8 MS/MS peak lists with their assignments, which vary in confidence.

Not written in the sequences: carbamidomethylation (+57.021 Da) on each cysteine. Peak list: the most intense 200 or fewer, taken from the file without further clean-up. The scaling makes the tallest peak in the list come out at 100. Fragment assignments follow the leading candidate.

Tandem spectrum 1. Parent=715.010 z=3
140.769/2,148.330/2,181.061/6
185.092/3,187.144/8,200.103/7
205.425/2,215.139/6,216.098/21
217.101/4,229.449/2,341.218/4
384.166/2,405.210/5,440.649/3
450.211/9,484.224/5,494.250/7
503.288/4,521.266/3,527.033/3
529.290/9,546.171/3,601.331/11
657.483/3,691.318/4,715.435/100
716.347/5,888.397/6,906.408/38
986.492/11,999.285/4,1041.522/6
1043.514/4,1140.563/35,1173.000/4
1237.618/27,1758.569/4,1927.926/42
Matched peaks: 405.210 [y4] | 601.331 [y6 +PV] | 986.492 [y10] | 1043.514 [y11 +G] | 1140.563 [y12 +P] | 1237.618 [y13 +P] | 1927.926 [y20] | 216.098 [b2 +SQ] | 906.408 [b9] | 888.397 [b9-18] | 185.092 [int PS] | 450.211 [int PNHT] | 217.101 [b2 isotope]
Sequences that fit:
1) SQPNHTPSGPPGPSSNPVSNGK, very likely, 90%
Cleavages seen: 7 of 21

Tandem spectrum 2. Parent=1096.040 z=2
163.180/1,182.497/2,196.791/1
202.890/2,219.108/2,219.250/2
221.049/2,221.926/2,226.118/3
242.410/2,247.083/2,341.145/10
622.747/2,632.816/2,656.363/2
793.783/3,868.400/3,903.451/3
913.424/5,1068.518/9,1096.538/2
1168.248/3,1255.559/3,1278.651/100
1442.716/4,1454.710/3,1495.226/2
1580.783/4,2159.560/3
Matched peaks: 868.400 [y8] | 1068.518 [y10 +SL] | 1278.651 [y12 +PI] | 913.424 [b9] | 1580.783 [b16-18] | 226.118 [int PQ] | 341.145 [int DPQ]
Sequences that fit:
1) LASDPQDSVPISLSTSTSETR, toss-up, 60%

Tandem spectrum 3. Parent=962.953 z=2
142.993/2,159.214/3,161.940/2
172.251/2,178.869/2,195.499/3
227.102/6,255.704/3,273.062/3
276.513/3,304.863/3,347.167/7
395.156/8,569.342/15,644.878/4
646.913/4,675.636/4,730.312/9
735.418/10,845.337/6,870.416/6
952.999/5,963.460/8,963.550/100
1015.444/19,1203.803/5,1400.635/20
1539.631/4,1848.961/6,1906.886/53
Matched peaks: 347.167 [y3 +GDR] | 730.312 [y8] | 845.337 [y9 +D] | 1015.444 [y11 +GL] | 1400.635 [y15] | 870.416 [y18^2 +PEL] | 395.156 [b4-17]
Sequences that fit:
1) QGPELGSQLGLDGGPGDGDR, very likely, 90%
Cleavages seen: 6 of 19

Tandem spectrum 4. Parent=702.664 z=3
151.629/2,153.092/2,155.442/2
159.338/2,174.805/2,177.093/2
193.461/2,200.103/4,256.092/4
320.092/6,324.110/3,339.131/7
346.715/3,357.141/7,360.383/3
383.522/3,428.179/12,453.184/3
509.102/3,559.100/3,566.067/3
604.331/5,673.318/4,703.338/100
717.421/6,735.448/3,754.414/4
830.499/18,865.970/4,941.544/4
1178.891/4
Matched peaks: 673.318 [y7] | 339.131 [b4-17]
Sequences that fit:
1) SGNPDPGTEWRVHESGGAPR, toss-up, 60%

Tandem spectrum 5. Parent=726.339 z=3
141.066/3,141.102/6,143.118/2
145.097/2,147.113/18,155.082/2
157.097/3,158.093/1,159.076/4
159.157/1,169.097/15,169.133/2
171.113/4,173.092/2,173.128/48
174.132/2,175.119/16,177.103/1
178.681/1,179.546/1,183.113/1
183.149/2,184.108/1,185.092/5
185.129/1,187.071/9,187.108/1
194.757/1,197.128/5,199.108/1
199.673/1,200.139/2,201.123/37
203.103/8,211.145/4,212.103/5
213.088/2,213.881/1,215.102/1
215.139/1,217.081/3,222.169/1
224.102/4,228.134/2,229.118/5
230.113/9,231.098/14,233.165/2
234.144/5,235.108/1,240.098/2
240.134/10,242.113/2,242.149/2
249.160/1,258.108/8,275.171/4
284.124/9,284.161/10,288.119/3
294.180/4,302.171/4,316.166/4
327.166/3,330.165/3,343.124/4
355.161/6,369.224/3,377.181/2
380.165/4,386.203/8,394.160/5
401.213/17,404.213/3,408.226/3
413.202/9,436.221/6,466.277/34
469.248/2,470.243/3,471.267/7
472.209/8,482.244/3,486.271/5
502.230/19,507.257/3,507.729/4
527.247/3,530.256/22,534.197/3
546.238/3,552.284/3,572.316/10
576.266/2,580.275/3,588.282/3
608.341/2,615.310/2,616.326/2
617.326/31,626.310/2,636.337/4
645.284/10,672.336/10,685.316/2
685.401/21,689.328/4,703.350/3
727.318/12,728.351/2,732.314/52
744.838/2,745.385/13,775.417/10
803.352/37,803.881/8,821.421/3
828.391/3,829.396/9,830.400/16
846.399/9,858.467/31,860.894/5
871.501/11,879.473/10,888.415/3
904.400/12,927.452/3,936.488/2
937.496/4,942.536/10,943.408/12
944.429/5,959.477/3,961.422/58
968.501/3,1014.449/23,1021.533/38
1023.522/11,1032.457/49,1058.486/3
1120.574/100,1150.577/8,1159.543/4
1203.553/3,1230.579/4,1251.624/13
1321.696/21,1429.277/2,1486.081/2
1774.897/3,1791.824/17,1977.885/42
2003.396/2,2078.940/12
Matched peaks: 175.119 [y1 +R] | 401.213 [y3 +PE] | 530.256 [y4 +E] | 645.284 [y5 +D] | 732.314 [y6 +S] | 803.352 [y7 +A] | 904.400 [y8 +T] | 961.422 [y9 +G] | 187.071 [b2 +AD] | 284.124 [b3 +P] | 355.161 [b4 +A] | 502.230 [b5 +F] | 672.336 [b7 +GL] | 888.415 [b9 +ES] | 1032.457 [b11 +SG] | 158.093 [y1-17] | 943.408 [y9-18] | 472.209 [y9-18^2] | 507.729 [y10-18^2] | 1014.449 [b11-18] | 159.076 [a2] | 327.166 [a4] | 212.103 [int AGT-18] | 230.113 [int AGT] | 242.149 [int GIA] | 316.166 [int PAF] | 330.165 [int LES] | 486.271 [int PAFGL] | 615.310 [int PAFGLE]
Sequences that fit:
1) ADPAFGLESSGIAGTASDEPER, near certain, 99%
Cleavages seen: 15 of 21

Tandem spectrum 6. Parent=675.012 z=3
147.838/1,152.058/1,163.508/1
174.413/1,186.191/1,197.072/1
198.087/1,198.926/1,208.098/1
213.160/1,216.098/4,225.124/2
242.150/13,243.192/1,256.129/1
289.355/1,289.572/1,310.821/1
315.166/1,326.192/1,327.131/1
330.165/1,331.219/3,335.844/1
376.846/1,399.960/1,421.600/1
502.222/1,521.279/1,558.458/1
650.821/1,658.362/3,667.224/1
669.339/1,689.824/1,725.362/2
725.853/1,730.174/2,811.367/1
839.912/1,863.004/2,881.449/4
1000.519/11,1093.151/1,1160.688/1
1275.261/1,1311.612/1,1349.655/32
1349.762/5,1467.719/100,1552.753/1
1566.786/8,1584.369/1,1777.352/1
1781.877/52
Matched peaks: 331.219 [y2 +RR] | 658.362 [y5 +TPE] | 1000.519 [y9] | 1467.719 [y14] | 1566.786 [y15 +V] | 1781.877 [y17 +SQ] | 242.150 [b2 +LQ] | 725.362 [y14-18^2] | 725.853 [y14-17^2] | 225.124 [b2-17] | 669.339 [precursor-17^3] | 198.087 [int QS-18] | 216.098 [int QS] | 256.129 [int PGT] | 315.166 [int SQV]
Sequences that fit:
1) LQSQVPGTPDAGVDTPERR, very likely, 90%
Cleavages seen: 6 of 18

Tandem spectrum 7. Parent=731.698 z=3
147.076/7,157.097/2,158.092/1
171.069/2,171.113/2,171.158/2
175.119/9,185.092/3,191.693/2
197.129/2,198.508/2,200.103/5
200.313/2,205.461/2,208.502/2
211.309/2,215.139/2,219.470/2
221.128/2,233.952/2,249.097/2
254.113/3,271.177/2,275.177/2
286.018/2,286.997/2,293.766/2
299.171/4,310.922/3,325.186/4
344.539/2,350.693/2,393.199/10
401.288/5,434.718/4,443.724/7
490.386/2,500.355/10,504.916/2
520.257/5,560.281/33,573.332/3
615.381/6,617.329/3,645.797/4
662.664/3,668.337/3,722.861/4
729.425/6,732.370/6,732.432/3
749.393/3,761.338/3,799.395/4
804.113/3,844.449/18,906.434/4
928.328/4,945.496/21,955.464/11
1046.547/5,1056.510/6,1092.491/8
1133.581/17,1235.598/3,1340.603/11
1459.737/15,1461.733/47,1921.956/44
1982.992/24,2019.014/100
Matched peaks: 175.119 [y1 +R] | 401.288 [y3 +II] | 500.355 [y4 +V] | 615.381 [y5 +D] | 729.425 [y6 +N] | 844.449 [y7 +D] | 945.496 [y8 +T] | 1046.547 [y9 +T] | 1133.581 [y10 +S] | 1459.737 [y14] | 1921.956 [y18] | 2019.014 [y19 +P] | 158.092 [y1-17] | 271.177 [y2-17] | 254.113 [b3-18] | 147.076 [a2] | 157.097 [int SP-28] | 185.092 [int SP] | 197.129 [int PV] | 560.281 [int PPVEH]
Sequences that fit:
1) SSPPVEHPAGTSTTDNDVIIR, near certain, 99%
Cleavages seen: 12 of 20

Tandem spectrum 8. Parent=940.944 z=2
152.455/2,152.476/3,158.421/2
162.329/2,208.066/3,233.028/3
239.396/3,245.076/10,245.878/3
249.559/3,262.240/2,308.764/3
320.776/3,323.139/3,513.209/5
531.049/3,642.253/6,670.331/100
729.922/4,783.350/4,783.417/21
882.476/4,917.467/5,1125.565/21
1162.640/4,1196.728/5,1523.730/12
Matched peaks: 670.331 [y5] | 783.417 [y6 +L] | 882.476 [y7 +V] | 1125.565 [y9 +NE] | 1523.730 [y12 +PDW] | 245.076 [b2 +DE] | 513.209 [int PDWN] | 642.253 [int PDWNE]
Sequences that fit:
1) DELPDWNEVLPPWDR, very likely, 90%
Cleavages seen: 6 of 14

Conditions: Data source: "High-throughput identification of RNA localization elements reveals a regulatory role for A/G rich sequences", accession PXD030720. The biological material was derived from Mus musculus. The sample was digested using trypsin. Tandem mass spectra were obtained on Q Exactive HF. Processing: isotope clusters collapsed and converted to charge 1; other peaks left as measured.